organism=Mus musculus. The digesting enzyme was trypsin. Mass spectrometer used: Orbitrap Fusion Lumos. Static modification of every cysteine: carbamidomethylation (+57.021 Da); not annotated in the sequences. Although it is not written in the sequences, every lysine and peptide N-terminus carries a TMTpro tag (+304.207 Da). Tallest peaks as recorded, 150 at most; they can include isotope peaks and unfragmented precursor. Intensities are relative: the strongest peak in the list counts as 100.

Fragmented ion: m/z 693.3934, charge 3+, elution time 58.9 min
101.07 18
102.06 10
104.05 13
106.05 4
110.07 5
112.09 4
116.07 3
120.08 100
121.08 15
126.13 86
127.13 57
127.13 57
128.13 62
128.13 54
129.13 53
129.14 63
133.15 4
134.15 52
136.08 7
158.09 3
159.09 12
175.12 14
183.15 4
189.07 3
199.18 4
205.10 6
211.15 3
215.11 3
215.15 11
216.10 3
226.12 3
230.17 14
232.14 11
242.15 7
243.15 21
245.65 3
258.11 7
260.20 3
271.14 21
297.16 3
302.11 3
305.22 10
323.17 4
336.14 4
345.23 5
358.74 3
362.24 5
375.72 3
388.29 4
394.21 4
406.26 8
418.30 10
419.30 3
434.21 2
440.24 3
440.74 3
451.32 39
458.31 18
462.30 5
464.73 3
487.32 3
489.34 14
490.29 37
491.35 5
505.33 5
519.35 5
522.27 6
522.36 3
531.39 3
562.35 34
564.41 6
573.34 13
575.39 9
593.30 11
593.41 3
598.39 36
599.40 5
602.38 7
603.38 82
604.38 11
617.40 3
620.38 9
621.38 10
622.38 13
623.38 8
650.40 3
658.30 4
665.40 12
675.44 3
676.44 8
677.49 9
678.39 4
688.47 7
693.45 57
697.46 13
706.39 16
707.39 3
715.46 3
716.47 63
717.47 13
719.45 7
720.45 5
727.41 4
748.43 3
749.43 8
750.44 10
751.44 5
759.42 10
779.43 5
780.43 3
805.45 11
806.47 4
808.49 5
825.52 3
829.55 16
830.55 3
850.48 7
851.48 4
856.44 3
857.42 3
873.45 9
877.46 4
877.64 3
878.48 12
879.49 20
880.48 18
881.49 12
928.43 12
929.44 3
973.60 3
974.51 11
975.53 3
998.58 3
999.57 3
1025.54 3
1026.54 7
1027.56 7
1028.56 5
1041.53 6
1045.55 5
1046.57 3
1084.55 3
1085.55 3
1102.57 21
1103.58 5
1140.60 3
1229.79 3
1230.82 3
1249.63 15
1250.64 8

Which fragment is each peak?
175.12 y1 +R
232.14 y2 +G
345.23 y3 +I
458.31 y4 +L
573.34 y5 +D
759.42 y6 +W
873.45 y7 +N
974.51 y8 +T
1045.55 y9 +A
1102.57 y10 +G
1249.63 y11 +F
362.24 b1 +G
490.29 b2 +Q
603.38 b3 +L
716.47 b4 +L
829.55 b5 +I
158.09 y1-17
215.11 y2-17
856.44 y7-17
1084.55 y10-18
462.30 a2
575.39 a3
688.47 a4
205.10 int(FG)
216.10 int(TN)
242.15 int(QL)
302.11 int(WD)
101.07 imm Q
112.09 imm R-17
120.08 imm F
159.09 imm W
305.22 intact tag
126.13 tag reporter
127.13 tag reporter
127.13 tag reporter
128.13 tag reporter
128.13 tag reporter
129.13 tag reporter
129.14 tag reporter
133.15 tag reporter
134.15 tag reporter
121.08 imm F isotope
604.38 b3 isotope
717.47 b4 isotope
830.55 b5 isotope
1103.58 y10 isotope
1250.64 y11 isotope

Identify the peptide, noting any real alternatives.
GQLLIFGATNWDLIGR
Probability: 0.90

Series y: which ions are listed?
y1, y2, y3, y4, y5, y6, y7, y8, y9, y10 and y11.

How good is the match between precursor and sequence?
-2.9 ppm, based on a calculated m/z of 693.3954.

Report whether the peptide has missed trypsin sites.
Zero missed sites.

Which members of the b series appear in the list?
b1, b2, b3, b4 and b5.